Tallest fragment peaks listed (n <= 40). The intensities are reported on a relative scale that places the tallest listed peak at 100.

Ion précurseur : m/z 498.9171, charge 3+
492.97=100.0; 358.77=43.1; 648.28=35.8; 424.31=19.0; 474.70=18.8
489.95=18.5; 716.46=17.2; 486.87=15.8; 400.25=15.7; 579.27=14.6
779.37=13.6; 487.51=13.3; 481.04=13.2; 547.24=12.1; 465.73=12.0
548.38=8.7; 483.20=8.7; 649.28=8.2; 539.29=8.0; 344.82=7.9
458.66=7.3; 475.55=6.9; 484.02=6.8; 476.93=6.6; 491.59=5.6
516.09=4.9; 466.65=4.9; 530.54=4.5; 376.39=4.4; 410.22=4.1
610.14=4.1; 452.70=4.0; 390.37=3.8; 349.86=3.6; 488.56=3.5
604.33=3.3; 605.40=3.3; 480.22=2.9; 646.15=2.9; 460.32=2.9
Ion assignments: 400.25 y3, 547.24 y4, 648.28 y5, 779.37 y6, 390.37 y6++, 458.66 y7++, 579.27 b3, 716.46 b4, 358.77 b4++, 424.31 b5++, 474.70 b6++, 465.73 b6-H2O++, 492.97 precursor-H2O+++, 649.28 y5 M+1
Ranked matches:
#1 (+229.16)-FSDHMTFPQR [99%]
PTMs: a TMT 6/10/11-plex tag on the N-terminus | Formula: C64[13C]4H100N17[15N]O18S | Calculated mass: 1493.7288 Da | Mass error: +0.4 ppm | Matched intensity: 65% | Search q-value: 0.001

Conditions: Organism(s): Mus musculus. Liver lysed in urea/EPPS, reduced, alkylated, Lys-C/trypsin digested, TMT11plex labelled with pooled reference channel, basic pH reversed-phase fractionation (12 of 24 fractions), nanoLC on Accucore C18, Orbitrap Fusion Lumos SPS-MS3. Experimental condition: material: liver; strain: Collaborative Cross inbred strains (mixed); mixed: 10 Collaborative Cross mice of both sexes plus pooled reference channel. Proteolysis was carried out with trypsin. MS2 spectra: CID, acquired on Orbitrap Fusion Lumos. Fragments were measured at unit resolution, so match them within 0.5 m/z.